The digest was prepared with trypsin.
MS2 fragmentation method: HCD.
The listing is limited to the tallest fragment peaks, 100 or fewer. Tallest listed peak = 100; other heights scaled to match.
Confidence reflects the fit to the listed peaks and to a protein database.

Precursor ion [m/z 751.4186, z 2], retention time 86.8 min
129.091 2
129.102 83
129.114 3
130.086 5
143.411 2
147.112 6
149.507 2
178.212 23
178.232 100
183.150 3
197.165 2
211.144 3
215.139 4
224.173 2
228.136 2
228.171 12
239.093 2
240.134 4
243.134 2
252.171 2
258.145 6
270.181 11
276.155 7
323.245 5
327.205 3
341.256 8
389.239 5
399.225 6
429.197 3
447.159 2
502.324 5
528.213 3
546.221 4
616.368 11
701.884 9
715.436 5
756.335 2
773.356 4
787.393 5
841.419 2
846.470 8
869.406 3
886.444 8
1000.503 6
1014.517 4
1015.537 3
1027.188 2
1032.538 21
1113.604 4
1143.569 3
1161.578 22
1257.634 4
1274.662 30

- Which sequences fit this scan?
  - VKLEGEMVNLLEK | high

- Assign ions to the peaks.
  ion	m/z
y1-H2O	129.102
y1-NH3	130.086
y1	147.112
b2-NH3	211.144
b2	228.171
y2-H2O	258.145
y2	276.155
b3-H2O	323.245
internal VNL	327.205
b3	341.256
y3	389.239
internal LEGE	429.197
y4	502.324
y5	616.368
y12++	701.884
y6	715.436
b7	787.393
y7	846.470
b9	1000.503
y9-H2O	1014.517
y9	1032.538
b10	1113.604
y10-H2O	1143.569
y10	1161.578
y11-NH3	1257.634
y11	1274.662

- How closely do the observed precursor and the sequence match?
  That is an error of +0.3 ppm, since the calculated m/z is 751.4184.

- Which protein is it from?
  PWWP domain-containing protein 3 (PDP3, Q9FNE4), residues 989 to 1001 (shared; other genes: 3).